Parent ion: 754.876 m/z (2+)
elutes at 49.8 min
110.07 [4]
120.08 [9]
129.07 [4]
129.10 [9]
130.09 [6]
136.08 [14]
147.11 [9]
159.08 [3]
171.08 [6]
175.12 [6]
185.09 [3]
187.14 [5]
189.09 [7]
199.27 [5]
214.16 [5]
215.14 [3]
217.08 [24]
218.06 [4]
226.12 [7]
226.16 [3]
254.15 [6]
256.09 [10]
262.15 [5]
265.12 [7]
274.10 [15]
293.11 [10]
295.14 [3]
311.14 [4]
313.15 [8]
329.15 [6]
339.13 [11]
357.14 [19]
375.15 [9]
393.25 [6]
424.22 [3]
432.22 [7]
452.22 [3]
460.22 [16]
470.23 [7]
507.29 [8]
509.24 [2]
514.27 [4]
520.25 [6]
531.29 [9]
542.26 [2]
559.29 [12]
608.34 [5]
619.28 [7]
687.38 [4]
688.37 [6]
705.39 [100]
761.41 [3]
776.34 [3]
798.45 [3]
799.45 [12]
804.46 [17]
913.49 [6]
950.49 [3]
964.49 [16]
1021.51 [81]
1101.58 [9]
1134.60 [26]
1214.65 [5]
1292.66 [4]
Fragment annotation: y6 = 705.39 | y9 = 1021.51 | y10 = 1134.60 | b2 = 217.08 | b4-H2O = 357.14 | y7 = 804.46 | y8 = 964.49 | int(PTNF) = 460.22 | b3 = 274.10 | y10-NH3++ = 559.29 | b3-H2O = 256.09 | y1-H2O = 129.10 | imm F = 120.08 | b4 = 375.15 | y1 = 147.11 | int(PTN) = 313.15 | y4 = 507.29 | b5-H2O = 470.23 | a2 = 189.09 | y6-NH3 = 688.37 | y1-NH3 = 130.09 | y3 = 393.25 | int(TL-CO) = 187.14 | y5 = 608.34 | int(GC[Carbamidomethyl]) = 218.06 | y12 = 1292.66 | y6-H2O = 687.38 | int(PTN-H2O) = 295.14 | int(GT) = 159.08 | int(TL) = 215.14
Best match: TDGTLGC[Carbamidomethyl]VPTNFVK
Estimated confidence: almost certain
Close rivals: none found
PTMs: carbamidomethylation on C7
Formula: C65H105N17O22S
Theoretical neutral mass: 1507.7341 Da
Intensity explained: 70%
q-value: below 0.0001
Protein: DUF2013 domain-containing protein (A0A3Q0KL88)

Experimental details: Sample source (organism): Schistosoma mansoni. Sample details: material: esophageal fragment; time: adult, 45 days after mouse infection. Enzyme used for proteolysis: trypsin.